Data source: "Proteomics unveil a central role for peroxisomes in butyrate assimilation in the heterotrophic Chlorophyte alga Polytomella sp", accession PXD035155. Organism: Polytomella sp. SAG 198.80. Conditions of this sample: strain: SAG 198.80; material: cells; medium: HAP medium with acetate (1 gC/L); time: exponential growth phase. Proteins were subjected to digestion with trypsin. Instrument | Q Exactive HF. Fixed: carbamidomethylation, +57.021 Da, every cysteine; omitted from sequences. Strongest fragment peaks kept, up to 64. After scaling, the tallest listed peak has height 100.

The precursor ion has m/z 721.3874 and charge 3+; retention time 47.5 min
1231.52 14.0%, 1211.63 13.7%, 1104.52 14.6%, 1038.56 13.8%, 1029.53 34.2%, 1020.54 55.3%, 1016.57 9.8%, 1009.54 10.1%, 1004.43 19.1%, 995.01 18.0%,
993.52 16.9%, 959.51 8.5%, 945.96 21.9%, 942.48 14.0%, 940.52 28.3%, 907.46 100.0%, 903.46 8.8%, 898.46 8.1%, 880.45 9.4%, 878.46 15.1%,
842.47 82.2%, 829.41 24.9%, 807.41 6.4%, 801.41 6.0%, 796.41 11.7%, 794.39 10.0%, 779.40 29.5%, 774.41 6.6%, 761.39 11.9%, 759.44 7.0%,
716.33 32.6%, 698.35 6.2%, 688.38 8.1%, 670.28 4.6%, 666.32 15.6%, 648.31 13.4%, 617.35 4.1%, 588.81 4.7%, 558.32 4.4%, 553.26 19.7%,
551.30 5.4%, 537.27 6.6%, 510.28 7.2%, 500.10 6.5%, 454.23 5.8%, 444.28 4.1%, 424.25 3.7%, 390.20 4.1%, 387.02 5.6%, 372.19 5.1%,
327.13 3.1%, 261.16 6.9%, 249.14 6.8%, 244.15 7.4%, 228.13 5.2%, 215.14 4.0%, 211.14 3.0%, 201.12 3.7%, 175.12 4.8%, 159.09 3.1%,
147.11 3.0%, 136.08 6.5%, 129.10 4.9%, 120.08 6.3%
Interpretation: IEQAHSLQIISLLYYENK
Confidence: 99%
Modifications: none | Chemical formula: C99H156N24O30 | Calculated monoisotopic mass: 2161.1419 Da | Precursor mass error: -0.7 ppm | Matched intensity: 48% | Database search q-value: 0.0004 | Source protein: Uncharacterized protein (PPAR00522_LOCUS14485, A0A7S0VCA6) | Residues: 346-363 | Observed mass: 2161.140 Da
Peak labels: 907.46 = b8+, 1020.54 = b9+, 1029.53 = y8+, 716.33 = y5+, 779.40 = b7+, 829.41 = y6+, 553.26 = y4+, 666.32 = b6+, 878.46 = b15-NH3++, 942.48 = y7+, 648.31 = b6-H2O+, 761.39 = b7-H2O+, 261.16 = y2+, 136.08 = imm. Y, 454.23 = b8++, 372.19 = y3-H2O+, 129.10 = y1-H2O+, 558.32 = b10-H2O++, 390.20 = y3+, 215.14 = a2+, 201.12 = internal SL, 327.13 = internal YY, 147.11 = y1+